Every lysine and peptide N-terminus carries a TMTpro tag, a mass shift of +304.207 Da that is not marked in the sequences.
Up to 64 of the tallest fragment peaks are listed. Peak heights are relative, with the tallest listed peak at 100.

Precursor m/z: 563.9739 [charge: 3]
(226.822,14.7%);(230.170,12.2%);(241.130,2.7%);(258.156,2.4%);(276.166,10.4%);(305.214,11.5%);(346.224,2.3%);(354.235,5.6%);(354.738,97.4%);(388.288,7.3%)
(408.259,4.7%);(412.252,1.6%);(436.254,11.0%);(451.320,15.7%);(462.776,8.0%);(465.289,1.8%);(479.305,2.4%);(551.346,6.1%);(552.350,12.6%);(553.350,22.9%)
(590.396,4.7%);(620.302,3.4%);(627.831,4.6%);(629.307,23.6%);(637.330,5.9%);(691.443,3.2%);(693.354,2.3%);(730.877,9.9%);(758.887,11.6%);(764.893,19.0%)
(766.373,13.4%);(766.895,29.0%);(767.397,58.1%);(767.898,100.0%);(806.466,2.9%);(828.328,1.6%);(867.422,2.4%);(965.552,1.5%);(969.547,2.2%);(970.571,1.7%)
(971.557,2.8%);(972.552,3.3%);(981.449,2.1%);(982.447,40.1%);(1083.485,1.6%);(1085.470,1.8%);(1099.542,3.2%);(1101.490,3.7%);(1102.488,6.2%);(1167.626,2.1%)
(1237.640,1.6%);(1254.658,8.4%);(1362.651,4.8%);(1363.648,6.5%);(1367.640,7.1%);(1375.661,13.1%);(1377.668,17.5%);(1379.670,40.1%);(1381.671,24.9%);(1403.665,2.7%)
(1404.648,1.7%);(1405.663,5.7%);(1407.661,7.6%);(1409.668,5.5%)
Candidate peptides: {"MSGGETDTRK": 0.99}
Molecular formula: C57[13C]14H122N16[15N]4O24S
Calculated mass: 1688.9013 Da
Mass error: -0.8 ppm
Explained intensity: 32%
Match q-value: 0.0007
Measured neutral mass: 1688.900 Da
Order not fixed by the main ion series: none
Fragment matches:
ion	m/z
tag ion	305.214
y3-NH3 2+	346.224
y3 2+	354.738
a1	408.259
y4 2+	412.252
b1	436.254
y1	451.320
y5 2+	462.776
y2-NH3	590.396
b9 2+	620.302
y9 2+	627.831
b4	637.330
y3-NH3	691.443
b5	766.373
y4-NH3	806.466
b6	867.422
b7	982.447
b8	1083.485
y8	1167.626
y9-NH3	1237.640
y9	1254.658

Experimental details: Proteolysis: trypsin. Spectra were acquired on Orbitrap Fusion Lumos.